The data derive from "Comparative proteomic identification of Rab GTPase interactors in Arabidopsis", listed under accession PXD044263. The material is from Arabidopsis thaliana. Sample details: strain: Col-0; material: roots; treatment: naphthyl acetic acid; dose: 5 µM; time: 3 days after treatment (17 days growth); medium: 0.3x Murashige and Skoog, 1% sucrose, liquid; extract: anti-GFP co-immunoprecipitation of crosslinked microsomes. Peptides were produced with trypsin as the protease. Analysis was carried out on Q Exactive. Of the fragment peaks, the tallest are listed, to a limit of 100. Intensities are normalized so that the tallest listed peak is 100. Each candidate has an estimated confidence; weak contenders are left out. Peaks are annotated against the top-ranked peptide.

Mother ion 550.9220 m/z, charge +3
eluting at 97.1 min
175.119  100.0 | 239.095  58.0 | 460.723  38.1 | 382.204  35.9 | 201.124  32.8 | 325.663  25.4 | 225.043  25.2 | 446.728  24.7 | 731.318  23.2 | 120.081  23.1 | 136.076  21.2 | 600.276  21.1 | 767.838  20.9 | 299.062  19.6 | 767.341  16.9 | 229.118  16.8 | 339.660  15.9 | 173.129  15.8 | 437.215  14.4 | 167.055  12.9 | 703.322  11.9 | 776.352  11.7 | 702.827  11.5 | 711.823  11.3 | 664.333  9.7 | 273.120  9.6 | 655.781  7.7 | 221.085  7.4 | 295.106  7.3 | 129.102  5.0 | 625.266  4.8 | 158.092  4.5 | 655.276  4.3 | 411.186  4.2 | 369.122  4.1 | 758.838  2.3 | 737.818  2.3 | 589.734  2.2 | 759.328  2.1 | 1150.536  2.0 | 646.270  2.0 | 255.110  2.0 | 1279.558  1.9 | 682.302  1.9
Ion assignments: 175.119 is y1 +R, 437.215 is y3 +FD, 600.276 is y4 +Y, 731.318 is y5 +M, 655.276 is y10++, 711.823 is y11++ +L, 776.352 is y12++ +E, 229.118 is b2 +VE, 158.092 is y1-NH3, 273.120 is y2-NH3, 589.734 is y9-H2O++, 646.270 is y10-H2O++, 767.341 is y12-H2O++, 767.838 is y12-NH3++, 201.124 is a2, 120.081 is imm. F, 136.076 is imm. Y
Likeliest peptide: VELLGQIEMYFDR plus a calcium ion in place of two protons (+37.947 Da), site not determined - 90%